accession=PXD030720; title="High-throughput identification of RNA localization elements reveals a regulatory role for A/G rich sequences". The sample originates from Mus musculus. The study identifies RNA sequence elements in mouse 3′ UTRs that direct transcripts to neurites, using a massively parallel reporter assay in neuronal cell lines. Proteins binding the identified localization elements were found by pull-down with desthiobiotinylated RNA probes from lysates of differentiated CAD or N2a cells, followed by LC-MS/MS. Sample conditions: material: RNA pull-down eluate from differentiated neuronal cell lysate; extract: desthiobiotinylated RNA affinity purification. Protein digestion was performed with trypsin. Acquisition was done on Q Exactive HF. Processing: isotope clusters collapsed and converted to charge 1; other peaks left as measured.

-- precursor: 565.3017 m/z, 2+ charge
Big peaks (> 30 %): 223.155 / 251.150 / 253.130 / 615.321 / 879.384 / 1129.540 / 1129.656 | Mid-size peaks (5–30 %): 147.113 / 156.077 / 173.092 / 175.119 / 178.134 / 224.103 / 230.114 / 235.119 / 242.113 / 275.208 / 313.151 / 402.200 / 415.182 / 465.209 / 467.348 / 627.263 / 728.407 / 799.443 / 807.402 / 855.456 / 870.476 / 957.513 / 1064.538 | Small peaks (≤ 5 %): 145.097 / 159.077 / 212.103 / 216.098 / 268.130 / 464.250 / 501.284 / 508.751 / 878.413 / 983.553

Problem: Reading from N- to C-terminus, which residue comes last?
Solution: Arginine, symbol R.

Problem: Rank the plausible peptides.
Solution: ATSAALPQSQR
Conf.: almost certain, 99%

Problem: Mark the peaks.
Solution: 145.097 (a2); 173.092 (b2); 175.119 (y1); 212.103 (SAA-H2O internal); 230.114 (SAA internal); 242.113 (b3-H2O); 313.151 (b4-H2O); 402.200 (b5); 615.321 (y5); 728.407 (y6); 799.443 (y7); 870.476 (y8); 957.513 (y9)

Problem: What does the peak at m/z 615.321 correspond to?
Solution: Identity of m/z 615.321: y5 - the last 5 residues (PQSQR), charge 1+.

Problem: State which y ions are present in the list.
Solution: y1, y5, y6, y7, y8 and y9.